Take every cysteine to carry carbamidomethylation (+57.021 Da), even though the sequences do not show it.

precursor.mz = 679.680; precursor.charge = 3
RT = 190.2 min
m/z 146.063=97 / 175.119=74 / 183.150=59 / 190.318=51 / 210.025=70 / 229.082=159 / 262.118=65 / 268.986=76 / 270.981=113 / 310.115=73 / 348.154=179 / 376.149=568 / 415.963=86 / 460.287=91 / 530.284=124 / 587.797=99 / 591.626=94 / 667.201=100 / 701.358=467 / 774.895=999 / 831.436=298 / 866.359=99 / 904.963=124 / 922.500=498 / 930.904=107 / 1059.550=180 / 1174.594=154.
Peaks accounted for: y1 (175.12); b2 (229.08); int(FN) (262.12); int(DHG) (310.12); a3 (348.15); b3 (376.15); y4 (460.29); y9++ (530.28); y10++ (587.80); y12++ (701.36); y13++ (774.90); y14++ (831.44); y15++ (904.96); y8 (922.50); y9 (1059.55); y10 (1174.59)
Sequences that fit:
1. [Acetyl]-GEFLFNIDHGYLEALTR: 0.90
Formula: C94H137N23O28
Monoisotopic mass: 2036.0003 Da
Bond coverage: 9 of 16
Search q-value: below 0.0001
Protein match: V-type proton ATPase subunit (vha-16, Q95YD5)
Species: Caenorhabditis elegans
Residues whose order the peaks leave open: G1-E2, N6-I7, G10-E13, A14-T16

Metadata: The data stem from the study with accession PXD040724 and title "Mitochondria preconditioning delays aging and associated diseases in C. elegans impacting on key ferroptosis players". Source species: Caenorhabditis elegans. About 4000 worms per sample lysed with a TissueLyser II, in-solution tryptic digestion, micro-SPE clean-up, LC-MS/MS on a Q Exactive. The sample: material: whole worms; extract: tryptic digest of worm lysate. Digested with trypsin. Acquisition was done on Q Exactive.